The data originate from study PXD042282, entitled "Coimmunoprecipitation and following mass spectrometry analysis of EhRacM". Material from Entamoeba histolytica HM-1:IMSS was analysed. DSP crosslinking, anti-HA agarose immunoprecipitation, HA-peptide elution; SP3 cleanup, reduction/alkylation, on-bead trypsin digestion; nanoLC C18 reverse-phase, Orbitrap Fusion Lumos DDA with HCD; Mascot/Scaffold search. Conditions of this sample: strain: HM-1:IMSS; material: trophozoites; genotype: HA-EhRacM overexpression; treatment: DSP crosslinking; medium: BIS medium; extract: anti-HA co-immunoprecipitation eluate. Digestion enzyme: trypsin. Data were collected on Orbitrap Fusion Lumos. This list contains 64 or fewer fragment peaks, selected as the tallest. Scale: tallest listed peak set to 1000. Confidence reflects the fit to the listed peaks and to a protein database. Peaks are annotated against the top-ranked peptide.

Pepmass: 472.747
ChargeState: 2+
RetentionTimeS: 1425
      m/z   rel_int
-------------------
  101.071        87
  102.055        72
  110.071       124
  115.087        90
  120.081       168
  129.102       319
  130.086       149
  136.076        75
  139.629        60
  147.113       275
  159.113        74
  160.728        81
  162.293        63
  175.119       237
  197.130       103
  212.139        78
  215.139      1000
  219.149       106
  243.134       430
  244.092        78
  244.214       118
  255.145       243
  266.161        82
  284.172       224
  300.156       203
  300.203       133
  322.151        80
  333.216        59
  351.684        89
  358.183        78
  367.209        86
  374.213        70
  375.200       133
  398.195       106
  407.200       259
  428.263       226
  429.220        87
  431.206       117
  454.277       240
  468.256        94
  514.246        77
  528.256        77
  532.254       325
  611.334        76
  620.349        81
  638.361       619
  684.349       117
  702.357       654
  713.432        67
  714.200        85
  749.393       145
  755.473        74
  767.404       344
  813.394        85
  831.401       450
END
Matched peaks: 102.055 is imm(E) | 110.071 is imm(H) | 129.102 is y1-H2O | 130.086 is y1-NH3 | 147.113 is y1 | 215.139 is a2 | 243.134 is b2 | 266.161 is y2-H2O | 284.172 is y2 | 300.156 is b3 | 351.684 is y6^2 | 367.209 is y3-CH4SO | 407.200 is y7-H2O^2 | 431.206 is y3 | 468.256 is y4-CH4SO | 514.246 is y4-H2O | 532.254 is y4 | 638.361 is y6-CH4SO | 684.349 is y6-H2O | 702.357 is y6 | 767.404 is y7-CH4SO | 813.394 is y7-H2O | 831.401 is y7
ID: IEGITM[Oxidation]HK [confident]
Chemical formula: C40H69N11O13S
Theoretical neutral mass: 943.4797 Da
Intensity explained: 64%
Cleavages seen: 7 of 7
Precursor neutral mass: 943.479 Da